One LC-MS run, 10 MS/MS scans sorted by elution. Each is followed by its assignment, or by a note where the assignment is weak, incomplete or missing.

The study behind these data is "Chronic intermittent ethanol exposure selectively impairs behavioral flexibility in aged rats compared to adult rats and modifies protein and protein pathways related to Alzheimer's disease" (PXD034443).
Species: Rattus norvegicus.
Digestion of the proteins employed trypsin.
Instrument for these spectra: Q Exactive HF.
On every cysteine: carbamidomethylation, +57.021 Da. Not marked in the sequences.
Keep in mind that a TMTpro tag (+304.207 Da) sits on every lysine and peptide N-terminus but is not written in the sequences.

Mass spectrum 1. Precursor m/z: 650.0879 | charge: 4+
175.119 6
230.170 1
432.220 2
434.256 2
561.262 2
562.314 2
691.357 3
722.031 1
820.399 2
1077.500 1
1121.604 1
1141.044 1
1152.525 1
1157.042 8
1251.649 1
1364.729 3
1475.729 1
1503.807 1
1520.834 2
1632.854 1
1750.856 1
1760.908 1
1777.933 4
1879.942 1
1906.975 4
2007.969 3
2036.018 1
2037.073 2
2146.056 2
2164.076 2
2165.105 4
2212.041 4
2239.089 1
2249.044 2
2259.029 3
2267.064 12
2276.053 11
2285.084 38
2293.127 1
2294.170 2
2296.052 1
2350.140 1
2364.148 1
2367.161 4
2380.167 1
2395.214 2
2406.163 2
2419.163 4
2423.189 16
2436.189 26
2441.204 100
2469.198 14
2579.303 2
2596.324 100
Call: EQEEQERLEKEEQER
Reliability: near certain
Chemical formula: C95[13C]14H179N27[15N]4O41
Theoretical neutral mass: 2596.3226 Da
Error: -0.0 ppm
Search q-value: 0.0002
Order not fixed by the main ion series: Q5-E6, K10-E11
Peaks accounted for: 175.119 [y1]; 432.220 [y3]; 561.262 [y4]; 1251.649 [y7]; 1364.729 [y8]; 1520.834 [y9]; 1777.933 [y11]; 1906.975 [y12]; 2036.018 [y13]; 2164.076 [y14]; 722.031 [y14+++]; 434.256 [b1]; 562.314 [b2]; 691.357 [b3]; 820.399 [b4]; 1077.500 [b6]; 1475.729 [b9]; 2037.073 [b11]; 2294.170 [b13]; 1503.807 [y9-NH3]; 1632.854 [y10-NH3]; 1760.908 [y11-NH3]; 2146.056 [y14-H2O]

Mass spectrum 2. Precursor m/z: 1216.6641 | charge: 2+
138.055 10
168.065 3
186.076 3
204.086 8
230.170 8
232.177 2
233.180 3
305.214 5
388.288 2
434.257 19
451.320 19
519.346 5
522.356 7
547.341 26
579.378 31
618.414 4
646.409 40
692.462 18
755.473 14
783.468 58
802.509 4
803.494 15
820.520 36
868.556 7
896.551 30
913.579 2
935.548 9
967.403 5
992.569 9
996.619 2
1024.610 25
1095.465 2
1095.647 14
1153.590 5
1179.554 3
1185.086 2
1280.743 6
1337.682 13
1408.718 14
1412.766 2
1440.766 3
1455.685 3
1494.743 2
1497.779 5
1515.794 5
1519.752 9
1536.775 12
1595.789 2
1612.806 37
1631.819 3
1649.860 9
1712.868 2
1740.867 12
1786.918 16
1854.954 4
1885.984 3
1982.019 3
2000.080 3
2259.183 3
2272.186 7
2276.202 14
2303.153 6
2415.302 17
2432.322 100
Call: unassigned

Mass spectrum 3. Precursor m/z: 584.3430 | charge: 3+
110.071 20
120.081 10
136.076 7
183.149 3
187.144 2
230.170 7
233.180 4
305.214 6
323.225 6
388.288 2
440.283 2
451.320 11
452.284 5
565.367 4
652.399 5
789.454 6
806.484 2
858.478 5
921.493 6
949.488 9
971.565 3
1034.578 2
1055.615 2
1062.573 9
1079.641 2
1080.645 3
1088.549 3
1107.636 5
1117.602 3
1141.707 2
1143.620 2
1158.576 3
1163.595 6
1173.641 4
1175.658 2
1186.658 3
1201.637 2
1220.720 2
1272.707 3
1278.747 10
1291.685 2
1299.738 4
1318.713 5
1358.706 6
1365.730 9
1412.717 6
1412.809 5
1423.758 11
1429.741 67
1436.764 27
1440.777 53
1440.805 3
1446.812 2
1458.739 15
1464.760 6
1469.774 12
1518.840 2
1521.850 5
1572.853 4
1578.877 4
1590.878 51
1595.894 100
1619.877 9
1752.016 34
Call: unknown

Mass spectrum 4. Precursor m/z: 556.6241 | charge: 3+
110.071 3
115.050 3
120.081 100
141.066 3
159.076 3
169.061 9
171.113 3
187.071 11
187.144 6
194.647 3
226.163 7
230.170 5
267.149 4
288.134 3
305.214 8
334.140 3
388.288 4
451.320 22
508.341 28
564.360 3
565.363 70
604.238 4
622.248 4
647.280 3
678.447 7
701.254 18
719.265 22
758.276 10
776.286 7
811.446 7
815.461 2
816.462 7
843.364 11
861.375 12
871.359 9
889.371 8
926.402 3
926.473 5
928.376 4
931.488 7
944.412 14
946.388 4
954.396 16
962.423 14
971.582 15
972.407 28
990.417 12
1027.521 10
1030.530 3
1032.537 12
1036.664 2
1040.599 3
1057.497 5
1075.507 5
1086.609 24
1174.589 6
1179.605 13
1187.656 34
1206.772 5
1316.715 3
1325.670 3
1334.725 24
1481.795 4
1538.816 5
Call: unknown

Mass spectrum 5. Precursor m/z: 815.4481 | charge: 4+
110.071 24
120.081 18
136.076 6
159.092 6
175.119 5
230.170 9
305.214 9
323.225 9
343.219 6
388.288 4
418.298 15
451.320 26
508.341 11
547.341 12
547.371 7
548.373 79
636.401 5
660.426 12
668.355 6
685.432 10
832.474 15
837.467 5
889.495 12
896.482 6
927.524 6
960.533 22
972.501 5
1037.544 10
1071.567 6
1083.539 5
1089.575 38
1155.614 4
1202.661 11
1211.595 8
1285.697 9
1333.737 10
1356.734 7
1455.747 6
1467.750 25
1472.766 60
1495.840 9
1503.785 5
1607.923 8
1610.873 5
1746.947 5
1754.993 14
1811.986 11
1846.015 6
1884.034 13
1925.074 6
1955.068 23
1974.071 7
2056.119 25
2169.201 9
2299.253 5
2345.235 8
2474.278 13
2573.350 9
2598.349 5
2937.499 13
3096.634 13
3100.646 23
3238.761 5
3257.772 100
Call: unidentified

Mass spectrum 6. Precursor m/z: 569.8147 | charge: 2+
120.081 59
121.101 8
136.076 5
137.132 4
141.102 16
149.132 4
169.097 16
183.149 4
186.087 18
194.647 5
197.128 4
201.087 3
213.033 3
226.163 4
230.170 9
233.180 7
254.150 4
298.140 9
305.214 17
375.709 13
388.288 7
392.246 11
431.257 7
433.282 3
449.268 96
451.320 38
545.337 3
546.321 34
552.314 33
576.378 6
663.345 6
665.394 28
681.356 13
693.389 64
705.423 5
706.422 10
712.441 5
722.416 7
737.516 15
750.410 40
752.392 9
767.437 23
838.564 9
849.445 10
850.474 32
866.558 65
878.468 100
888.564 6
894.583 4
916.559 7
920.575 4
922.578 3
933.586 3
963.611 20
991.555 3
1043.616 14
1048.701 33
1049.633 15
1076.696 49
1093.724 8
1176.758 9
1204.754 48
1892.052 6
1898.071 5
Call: no peptide assigned

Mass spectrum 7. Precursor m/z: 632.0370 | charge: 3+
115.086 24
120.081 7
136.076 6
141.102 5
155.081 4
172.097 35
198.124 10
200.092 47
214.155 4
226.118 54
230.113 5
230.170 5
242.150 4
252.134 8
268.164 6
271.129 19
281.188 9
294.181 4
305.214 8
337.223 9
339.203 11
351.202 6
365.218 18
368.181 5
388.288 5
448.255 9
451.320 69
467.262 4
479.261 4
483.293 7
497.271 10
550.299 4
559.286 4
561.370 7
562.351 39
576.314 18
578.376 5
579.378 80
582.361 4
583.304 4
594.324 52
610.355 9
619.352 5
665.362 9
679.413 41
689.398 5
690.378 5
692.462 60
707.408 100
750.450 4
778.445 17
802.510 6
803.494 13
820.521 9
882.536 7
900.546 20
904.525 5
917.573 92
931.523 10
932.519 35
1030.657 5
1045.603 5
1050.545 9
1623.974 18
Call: not identified

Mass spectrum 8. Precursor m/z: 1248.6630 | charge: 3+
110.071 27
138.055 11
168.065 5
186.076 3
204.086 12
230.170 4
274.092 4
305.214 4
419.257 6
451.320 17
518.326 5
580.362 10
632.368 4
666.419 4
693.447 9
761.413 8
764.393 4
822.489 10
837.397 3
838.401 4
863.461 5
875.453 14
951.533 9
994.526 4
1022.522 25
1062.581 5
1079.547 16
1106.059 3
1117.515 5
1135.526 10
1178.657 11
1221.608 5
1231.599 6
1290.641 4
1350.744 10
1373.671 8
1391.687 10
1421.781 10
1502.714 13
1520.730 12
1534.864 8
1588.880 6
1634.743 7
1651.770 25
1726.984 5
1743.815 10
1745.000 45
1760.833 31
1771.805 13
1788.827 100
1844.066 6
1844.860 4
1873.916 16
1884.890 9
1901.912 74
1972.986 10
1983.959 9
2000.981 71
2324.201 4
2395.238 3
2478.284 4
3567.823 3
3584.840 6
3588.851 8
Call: no peptide assigned

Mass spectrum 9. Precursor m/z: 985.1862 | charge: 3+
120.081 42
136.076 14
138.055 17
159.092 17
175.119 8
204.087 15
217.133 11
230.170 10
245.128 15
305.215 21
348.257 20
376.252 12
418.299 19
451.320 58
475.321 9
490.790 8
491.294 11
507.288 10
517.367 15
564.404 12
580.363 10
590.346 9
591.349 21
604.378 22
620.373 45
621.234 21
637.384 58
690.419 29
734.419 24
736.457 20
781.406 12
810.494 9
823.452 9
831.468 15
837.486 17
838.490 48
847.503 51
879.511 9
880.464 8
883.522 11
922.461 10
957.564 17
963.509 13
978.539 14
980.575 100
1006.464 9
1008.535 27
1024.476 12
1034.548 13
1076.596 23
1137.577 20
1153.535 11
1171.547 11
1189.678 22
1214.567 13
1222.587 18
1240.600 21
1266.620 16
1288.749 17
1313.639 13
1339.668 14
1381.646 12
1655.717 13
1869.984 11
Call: no confident match

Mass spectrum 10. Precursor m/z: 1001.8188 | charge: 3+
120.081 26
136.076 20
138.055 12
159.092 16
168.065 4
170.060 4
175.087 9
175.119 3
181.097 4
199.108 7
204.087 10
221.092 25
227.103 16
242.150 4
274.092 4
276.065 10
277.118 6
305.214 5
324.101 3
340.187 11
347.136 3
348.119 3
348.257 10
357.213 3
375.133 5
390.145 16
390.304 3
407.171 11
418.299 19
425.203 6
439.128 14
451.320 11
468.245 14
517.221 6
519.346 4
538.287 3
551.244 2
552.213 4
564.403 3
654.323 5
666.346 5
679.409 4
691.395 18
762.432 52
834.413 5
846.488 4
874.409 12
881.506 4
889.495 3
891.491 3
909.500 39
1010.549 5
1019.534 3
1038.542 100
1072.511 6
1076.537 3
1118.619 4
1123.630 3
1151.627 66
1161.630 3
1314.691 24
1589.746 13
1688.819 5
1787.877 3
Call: unassigned